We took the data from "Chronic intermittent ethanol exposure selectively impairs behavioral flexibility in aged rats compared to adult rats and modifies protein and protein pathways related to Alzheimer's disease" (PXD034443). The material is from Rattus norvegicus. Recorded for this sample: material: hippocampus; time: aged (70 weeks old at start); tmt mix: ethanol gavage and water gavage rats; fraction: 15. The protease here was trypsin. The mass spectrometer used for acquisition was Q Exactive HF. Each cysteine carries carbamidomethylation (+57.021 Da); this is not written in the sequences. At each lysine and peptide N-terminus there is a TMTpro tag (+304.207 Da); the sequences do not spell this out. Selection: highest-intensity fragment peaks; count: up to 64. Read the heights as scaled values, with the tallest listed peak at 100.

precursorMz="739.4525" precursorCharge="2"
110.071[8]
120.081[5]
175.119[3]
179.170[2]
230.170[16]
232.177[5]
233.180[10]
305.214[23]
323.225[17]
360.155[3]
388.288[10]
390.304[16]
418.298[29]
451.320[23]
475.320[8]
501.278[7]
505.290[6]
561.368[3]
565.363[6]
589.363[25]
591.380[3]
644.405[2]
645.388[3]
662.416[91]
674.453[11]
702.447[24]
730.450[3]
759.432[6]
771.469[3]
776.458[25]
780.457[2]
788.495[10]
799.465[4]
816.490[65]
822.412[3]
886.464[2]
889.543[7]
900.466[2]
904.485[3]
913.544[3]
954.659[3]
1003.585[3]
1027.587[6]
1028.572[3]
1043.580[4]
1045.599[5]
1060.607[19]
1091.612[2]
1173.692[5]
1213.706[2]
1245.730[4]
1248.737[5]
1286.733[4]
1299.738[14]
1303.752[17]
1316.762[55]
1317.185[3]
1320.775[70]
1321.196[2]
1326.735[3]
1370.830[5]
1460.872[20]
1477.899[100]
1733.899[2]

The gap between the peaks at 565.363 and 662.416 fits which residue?
Delta = 97.053; match: proline (P) (residue mass 97.053).

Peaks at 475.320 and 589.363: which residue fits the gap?
The residue matching the gap of 114.043 is asparagine (N), residue mass 114.043.

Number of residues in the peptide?
8 residues in total.

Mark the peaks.
y1+ (451.320), y2+ (565.363), y3+ (662.416), y4+ (776.458), y5+ (889.543), y6+ (1003.585), y7+ (1060.607), b1+ (418.298), b2+ (475.320), b3+ (589.363), b4+ (702.447), b5+ (816.490), b6+ (913.544), b7+ (1027.587), y3-H2O+ (644.405), y3-NH3+ (645.388), y4-NH3+ (759.432), y7-NH3+ (1043.580), b5-NH3+ (799.465), a1+ (390.304), a3+ (561.368), a4+ (674.453), a5+ (788.495), parent-H2O++ (730.450), parent+ (1477.899), whole tag (305.214)

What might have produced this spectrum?
- IGNLNPNK, 99%

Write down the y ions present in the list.
y1, y2, y3, y4, y5, y6 and y7.

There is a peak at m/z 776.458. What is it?
m/z: 776.458 | Ion: y4+ | Description: the last 4 residues (NPNK), charge 1+

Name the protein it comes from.
Nucleolin (Ncl, P13383), residues 315 to 322.